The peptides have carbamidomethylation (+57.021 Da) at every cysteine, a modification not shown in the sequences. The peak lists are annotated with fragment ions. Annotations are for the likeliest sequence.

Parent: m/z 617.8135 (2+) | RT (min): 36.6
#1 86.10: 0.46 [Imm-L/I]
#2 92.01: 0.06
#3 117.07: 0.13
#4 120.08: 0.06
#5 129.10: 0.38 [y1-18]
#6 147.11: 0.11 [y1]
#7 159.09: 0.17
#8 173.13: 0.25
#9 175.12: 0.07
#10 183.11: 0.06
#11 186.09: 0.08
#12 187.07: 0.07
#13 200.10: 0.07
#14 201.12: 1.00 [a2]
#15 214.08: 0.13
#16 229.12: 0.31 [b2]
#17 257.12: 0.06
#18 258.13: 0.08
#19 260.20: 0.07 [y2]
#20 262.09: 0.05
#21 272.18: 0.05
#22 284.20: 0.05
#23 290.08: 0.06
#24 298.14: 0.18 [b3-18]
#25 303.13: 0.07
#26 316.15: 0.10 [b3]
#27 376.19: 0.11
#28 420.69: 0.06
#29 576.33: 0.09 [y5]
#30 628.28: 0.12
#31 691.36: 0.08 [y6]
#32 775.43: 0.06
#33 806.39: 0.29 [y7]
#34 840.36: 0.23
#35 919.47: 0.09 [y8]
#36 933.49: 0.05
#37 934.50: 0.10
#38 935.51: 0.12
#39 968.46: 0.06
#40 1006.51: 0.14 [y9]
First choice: DLSIDDTSQIK [99%]
Modifications: none
Chemical formula: C51H87N13O22
Theoretical neutral mass: 1233.6089 Da
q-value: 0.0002

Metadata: The sample analysed here came from Sus scrofa domesticus. Experimental condition: material: decellularized heart extracellular matrix hydrogel. The proteins had been digested by trypsin. Data were collected with HCD fragmentation on Q Exactive HF.